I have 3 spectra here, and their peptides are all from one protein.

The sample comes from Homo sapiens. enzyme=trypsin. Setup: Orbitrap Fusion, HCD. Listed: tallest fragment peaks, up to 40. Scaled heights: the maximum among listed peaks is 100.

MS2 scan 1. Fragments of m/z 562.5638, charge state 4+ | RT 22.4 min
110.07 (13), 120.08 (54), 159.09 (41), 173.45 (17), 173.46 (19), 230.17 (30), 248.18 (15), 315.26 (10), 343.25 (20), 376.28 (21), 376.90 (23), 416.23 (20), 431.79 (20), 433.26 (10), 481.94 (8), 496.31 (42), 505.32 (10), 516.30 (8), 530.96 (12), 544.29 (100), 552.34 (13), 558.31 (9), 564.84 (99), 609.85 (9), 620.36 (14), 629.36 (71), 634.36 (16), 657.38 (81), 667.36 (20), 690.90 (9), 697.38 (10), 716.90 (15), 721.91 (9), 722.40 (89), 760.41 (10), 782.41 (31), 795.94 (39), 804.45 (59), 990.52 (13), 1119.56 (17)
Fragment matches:
376.28  y1
505.32  y2
431.79  y3^2
496.31  y4^2
564.84  y5^2
376.90  y5^3
629.36  y6^2
722.40  y7^2
481.94  y7^3
795.94  y8^2
530.96  y8^3
416.23  b2
544.29  b3
657.38  b4
804.45  b5
990.52  b6
1119.56  b7
620.36  y6-H2O^2
516.30  a3
558.31  prec-NH3^4
110.07  imm H
120.08  imm F
159.09  imm W
230.17  intact tag
Peptide matches:
- (tmt)-ADQIFWEHEK(tmt)EK(tmt) [0.99]

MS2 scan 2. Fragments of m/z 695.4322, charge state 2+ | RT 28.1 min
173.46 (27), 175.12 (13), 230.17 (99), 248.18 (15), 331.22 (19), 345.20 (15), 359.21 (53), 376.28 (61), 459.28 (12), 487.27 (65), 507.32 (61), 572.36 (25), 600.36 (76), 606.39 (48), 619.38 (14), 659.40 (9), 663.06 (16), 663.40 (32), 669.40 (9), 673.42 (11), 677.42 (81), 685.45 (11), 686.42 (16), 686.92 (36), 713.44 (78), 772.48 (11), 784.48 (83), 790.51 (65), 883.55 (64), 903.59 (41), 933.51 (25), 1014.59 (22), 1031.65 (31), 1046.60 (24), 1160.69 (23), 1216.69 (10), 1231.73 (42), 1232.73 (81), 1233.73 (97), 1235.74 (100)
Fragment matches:
376.28  y1
507.32  y2
606.39  y3
677.42  y4
790.51  y5
903.59  y6
1031.65  y7
359.21  b1
487.27  b2
600.36  b3
713.44  b4
784.48  b5
883.55  b6
1014.59  b7
331.22  a1
459.28  a2
572.36  a3
685.45  a4
686.42  prec-H2O^2
686.92  prec-NH3^2
230.17  intact tag
Peptide matches:
- (tmt)-EQLLAVMK(tmt) [0.99]

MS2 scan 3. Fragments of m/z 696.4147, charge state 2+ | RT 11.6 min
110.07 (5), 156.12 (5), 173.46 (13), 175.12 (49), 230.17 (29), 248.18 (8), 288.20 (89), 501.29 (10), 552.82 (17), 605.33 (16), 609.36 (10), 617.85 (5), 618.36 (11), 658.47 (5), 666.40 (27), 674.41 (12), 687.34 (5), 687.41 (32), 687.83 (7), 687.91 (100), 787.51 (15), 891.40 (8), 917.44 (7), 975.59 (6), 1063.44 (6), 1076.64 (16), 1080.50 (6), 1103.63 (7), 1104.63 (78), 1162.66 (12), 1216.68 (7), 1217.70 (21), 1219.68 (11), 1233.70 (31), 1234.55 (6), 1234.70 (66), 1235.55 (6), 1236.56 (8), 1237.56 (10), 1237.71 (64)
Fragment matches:
175.12  y1
288.20  y2
605.33  y5
658.47  b2
787.51  b3
975.59  b5
1104.63  b6
552.82  b6^2
609.36  b7^2
1076.64  a6
687.41  prec-H2O^2
687.91  prec-NH3^2
230.17  intact tag
Peptide matches:
- (tmt)-AK(tmt)ESTEIR [0.99]

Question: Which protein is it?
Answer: Cilia- and flagella- associated protein 210 (CFAP210, Q0VFZ6).

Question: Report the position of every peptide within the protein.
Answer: AKESTEIR (18-25), EQLLAVMK (401-408), ADQIFWEHEKEK (409-420).

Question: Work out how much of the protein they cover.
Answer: Coverage by residue: 28 of 552 (5%).